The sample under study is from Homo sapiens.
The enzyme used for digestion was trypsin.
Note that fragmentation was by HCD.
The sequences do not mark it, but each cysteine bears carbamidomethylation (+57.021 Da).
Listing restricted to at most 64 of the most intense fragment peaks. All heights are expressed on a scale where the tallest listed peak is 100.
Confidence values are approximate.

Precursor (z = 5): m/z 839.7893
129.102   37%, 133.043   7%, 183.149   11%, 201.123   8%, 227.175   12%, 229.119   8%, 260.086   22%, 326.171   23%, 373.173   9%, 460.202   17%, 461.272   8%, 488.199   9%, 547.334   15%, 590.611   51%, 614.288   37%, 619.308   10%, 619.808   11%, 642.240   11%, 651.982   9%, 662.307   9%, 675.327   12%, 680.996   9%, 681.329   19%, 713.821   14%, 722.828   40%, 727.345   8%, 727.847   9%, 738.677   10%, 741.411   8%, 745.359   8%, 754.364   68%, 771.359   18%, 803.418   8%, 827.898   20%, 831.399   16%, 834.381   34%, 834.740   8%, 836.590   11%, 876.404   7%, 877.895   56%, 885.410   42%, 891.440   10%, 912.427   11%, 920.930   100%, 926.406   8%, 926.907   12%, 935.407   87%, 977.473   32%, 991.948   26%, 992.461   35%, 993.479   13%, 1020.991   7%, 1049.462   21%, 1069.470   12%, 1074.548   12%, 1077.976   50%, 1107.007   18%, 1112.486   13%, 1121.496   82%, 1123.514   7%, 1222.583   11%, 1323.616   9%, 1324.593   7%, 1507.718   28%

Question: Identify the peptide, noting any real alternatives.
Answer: KSEDSKKPADDQDPIDALSGDLDSCPSTTETSQNTAKDK, probability 0.99

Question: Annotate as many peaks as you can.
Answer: 129.10 (y(1)-H2O), 133.04 (C(cam) immonium), 201.12 (int LS), 229.12 (int ID), 260.09 (int SGD), 326.17 (int DPI), 373.17 (int LSGD), 460.20 (b(4)), 461.27 (y(4)), 590.61 (b(16)+++), 614.29 (b(17)+++), 651.98 (b(18)+++), 675.33 (b(6)), 681.00 (b(19)+++), 681.33 (b(19)+++ iso1), 713.82 (b(13)-H2O++), 722.83 (b(13)++), 745.36 (y(14)-H2O++), 754.36 (y(14)++), 771.36 (b(14)++), 803.42 (b(7)), 827.90 (b(15)++), 834.38 (y(15)++), 876.40 (b(16)-H2O++), 877.90 (y(16)++), 885.41 (b(16)++), 891.44 (y(8)), 912.43 (b(17)-NH3++), 920.93 (b(17)++), 926.41 (y(17)-H2O++), 926.91 (y(17)-NH3++), 935.41 (y(17)++), 977.47 (b(18)++), 991.95 (y(18)++), 1020.99 (b(19)++), 1049.46 (y(19)++), 1069.47 (y(20)-NH3++), 1077.98 (y(20)++), 1107.01 (b(21)++), 1112.49 (y(21)-H2O++), 1121.50 (y(21)++), 1222.58 (y(11)), 1323.62 (y(12)), 1507.72 (y(14))

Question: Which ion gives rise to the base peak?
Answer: m/z 920.930 is b(17)++: the first 17 residues (KSEDSKKPADDQDPIDA), charge 2+.

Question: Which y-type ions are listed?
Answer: y4, y8, y11, y12, y14, y15, y16, y17, y18, y19, y20 and y21.